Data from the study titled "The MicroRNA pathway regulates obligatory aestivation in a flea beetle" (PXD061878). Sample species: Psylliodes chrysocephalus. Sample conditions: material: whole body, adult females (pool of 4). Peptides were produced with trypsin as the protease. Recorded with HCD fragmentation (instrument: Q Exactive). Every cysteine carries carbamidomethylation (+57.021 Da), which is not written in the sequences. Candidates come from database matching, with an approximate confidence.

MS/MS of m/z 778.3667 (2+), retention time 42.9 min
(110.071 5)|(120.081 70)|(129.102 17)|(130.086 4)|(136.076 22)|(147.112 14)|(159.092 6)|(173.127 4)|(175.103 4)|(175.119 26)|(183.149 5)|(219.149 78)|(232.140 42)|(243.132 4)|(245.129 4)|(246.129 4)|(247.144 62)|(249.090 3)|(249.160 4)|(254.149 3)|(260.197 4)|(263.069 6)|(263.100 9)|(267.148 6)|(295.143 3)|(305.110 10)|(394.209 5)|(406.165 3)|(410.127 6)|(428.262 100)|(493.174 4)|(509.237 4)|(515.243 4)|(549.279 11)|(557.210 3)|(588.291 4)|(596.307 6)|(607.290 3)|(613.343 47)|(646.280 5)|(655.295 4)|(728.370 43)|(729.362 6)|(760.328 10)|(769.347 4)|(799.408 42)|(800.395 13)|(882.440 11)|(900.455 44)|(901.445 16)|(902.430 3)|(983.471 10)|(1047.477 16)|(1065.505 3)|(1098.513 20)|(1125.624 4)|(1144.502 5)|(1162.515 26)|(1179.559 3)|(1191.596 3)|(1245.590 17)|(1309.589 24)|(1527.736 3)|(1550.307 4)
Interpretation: VFFDM(+15.99)TADGQPVGR (prob. 99%)
Elemental formula: C68H102N18O22S | Calculated monoisotopic mass: 1554.7137 Da | Precursor error: +3.3 ppm | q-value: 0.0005 | Source protein: Peptidyl-prolyl cis-trans isomerase (PSYICH_LOCUS8913, A0A9P0D042) | Position in protein: 47-60 | Organism: Psylliodes chrysocephalus
Ions assigned: 120.081 is imm F; 175.119 is y1; 219.149 is a2; 232.140 is y2; 247.144 is b2; 249.090 is M(+15.99)T internal; 254.149 is PVG internal; 263.069 is DM(+15.99) internal; 263.100 is FD internal; 267.148 is FF-CO internal; 295.143 is FF internal; 394.209 is b3; 428.262 is y4; 509.237 is b4; 515.243 is y10-H2O 2+; 557.210 is FFDM(+15.99) internal; 613.343 is y6; 655.295 is y12 2+; 728.370 is y7; 799.408 is y8; 882.440 is y9-H2O; 900.455 is y9; 1047.477 is y10; 1098.513 is y11-CH4SO; 1144.502 is y11-H2O; 1162.515 is y11; 1245.590 is y12-CH4SO; 1309.589 is y12